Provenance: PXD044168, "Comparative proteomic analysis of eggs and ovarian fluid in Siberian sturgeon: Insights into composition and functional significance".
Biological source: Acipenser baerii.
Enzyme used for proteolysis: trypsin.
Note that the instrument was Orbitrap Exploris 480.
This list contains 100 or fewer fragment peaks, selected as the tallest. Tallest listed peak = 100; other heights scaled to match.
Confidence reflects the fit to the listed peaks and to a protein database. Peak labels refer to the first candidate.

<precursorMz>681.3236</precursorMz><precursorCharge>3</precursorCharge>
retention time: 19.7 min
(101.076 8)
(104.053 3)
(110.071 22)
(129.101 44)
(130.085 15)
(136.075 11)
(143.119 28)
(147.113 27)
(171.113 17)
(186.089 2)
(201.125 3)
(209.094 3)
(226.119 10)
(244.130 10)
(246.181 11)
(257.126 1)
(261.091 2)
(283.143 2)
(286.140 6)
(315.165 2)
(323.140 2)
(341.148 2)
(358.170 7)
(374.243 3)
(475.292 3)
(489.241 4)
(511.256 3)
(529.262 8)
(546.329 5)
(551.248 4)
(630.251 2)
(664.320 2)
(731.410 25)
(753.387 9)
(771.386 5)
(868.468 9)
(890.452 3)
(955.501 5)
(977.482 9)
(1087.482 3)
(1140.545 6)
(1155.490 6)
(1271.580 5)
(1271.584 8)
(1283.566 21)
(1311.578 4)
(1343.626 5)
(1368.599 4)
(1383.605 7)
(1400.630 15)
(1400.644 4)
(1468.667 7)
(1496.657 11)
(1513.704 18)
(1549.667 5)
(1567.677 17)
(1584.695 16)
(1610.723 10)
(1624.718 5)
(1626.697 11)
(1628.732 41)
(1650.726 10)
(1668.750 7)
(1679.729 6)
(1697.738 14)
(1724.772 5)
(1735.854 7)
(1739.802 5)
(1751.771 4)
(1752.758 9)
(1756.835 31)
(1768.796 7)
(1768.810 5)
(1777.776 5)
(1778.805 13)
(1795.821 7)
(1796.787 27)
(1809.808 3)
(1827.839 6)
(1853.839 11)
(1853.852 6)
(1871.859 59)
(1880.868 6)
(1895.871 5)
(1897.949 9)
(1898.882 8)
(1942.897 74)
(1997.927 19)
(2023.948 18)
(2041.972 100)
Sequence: not identified
Precursor neutral mass: 2040.949 Da